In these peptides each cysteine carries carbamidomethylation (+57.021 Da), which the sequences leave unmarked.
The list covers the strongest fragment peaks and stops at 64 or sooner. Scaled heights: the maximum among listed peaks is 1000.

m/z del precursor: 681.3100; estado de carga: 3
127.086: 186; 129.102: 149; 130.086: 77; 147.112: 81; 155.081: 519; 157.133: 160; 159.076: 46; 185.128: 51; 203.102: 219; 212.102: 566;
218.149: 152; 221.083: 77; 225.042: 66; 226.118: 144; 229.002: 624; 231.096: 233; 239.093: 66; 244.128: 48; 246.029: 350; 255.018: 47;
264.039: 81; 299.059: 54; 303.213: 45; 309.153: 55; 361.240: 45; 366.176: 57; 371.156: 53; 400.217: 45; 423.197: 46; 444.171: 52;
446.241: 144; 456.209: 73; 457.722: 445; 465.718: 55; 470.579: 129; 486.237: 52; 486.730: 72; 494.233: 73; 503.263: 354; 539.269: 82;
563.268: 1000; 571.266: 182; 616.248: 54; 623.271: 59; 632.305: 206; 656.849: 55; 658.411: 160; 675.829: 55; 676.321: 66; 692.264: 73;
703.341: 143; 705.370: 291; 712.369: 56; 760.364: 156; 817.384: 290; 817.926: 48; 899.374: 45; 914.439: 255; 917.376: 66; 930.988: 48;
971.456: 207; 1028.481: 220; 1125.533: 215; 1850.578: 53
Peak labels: internal-PG-CO (127.086) | y1-H2O (129.102) | y1-NH3 (130.086) | y1 (147.112) | internal-PG (155.081) | internal-AS (159.076) | a2 (203.102) | internal-PGG (212.102) | y2 (218.149) | internal-PGA (226.118) | b2 (231.096) | internal-PGGP (309.153) | internal-PGGPG (366.176) | b4-H2O (371.156) | internal-PGGPGG (423.197) | y4 (446.241) | y10++ (457.722) | y11++ (486.237) | y5 (503.263) | y13++ (563.268) | y6 (632.305) | y16++ (675.829) | b7 (692.264) | y7 (703.341) | y8 (760.364) | y9 (817.384) | b10-H2O (899.374) | y10 (914.439) | b10 (917.376) | y11 (971.456) | y12 (1028.481) | y13 (1125.533)
Suggested sequence: TEASSTDPGAPGGPGGAEGPMAK, highly likely, 90%
Modifications: none | Elemental formula: C83H132N24O34S | Error: +1.1 ppm | Protein match: Ubiquitin-conjugating enzyme E2 S (UBE2S, Q16763) | Observed mass: 2040.908 Da | Order not fixed by the main ion series: T1-E2, A3-D7, P8-A10, P20-M21

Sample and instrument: The sample analysed here came from Homo sapiens. Precursor fragmentation: HCD.